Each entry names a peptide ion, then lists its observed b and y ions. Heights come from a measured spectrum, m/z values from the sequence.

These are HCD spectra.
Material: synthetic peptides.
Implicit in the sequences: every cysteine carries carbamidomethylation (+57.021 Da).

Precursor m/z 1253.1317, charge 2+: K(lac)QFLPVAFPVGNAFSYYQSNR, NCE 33
mz[175.119] = 14.4 y1
mz[289.162] = 4.0 y2
mz[329.182] = 83.8 b2
mz[376.194] = 4.5 y3
mz[476.250] = 100.0 b3
mz[504.252] = 7.9 y4
mz[589.334] = 11.6 b4
mz[667.316] = 8.5 y5
mz[751.855] = 4.2 y13++
mz[825.389] = 4.0 y14++
mz[830.379] = 5.7 y6
mz[917.411] = 9.0 y7
mz[1064.480] = 12.1 y8
mz[1135.517] = 7.8 y9
mz[1306.581] = 21.9 y11
mz[1405.650] = 3.8 y12
mz[1502.702] = 88.4 y13
mz[1649.771] = 23.5 y14
mz[1720.808] = 18.7 y15
mz[1916.929] = 47.0 y17

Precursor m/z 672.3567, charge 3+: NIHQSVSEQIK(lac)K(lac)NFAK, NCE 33
mz[147.113] = 32.5 y1
mz[218.150] = 25.0 y2
mz[228.134] = 18.1 b2
mz[365.193] = 28.1 b3
mz[365.218] = 20.2 y3
mz[440.250] = 21.0 y6++
mz[479.261] = 37.2 y4
mz[493.252] = 20.3 b4
mz[580.284] = 26.0 b5
mz[679.377] = 81.0 y5
mz[766.384] = 12.5 b7
mz[879.493] = 100.0 y6
mz[895.427] = 19.0 b8
mz[992.578] = 43.8 y7
mz[1023.485] = 36.3 b9
mz[1136.569] = 18.5 b10
mz[1336.686] = 7.2 b11
mz[1336.711] = 7.2 y10

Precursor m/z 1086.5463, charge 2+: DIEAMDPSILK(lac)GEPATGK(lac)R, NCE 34
mz[175.119] = 54.5 y1
mz[229.118] = 55.6 b2
mz[358.161] = 55.8 b3
mz[429.198] = 34.0 b4
mz[432.257] = 13.8 y3
mz[533.304] = 13.5 y4
mz[675.265] = 7.7 b6
mz[701.394] = 89.5 y6
mz[830.437] = 20.8 y7
mz[887.458] = 88.1 y8
mz[1200.658] = 55.4 y10
mz[1313.742] = 8.5 y11
mz[1400.774] = 14.1 y12
mz[1497.827] = 100.0 y13
mz[1612.854] = 26.3 y14

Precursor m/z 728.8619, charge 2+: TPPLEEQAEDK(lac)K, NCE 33
mz[147.113] = 18.7 y1
mz[199.108] = 32.8 b2
mz[296.160] = 6.8 b3
mz[347.229] = 36.9 y2
mz[462.256] = 7.7 y3
mz[538.287] = 5.1 b5
mz[591.298] = 7.5 y4
mz[629.812] = 18.7 y10++
mz[662.336] = 9.5 y5
mz[667.330] = 3.3 b6
mz[678.338] = 81.5 y11++
mz[790.394] = 11.3 y6
mz[919.437] = 18.1 y7
mz[1048.479] = 25.6 y8
mz[1110.495] = 2.8 b10
mz[1161.563] = 17.1 y9
mz[1258.616] = 100.0 y10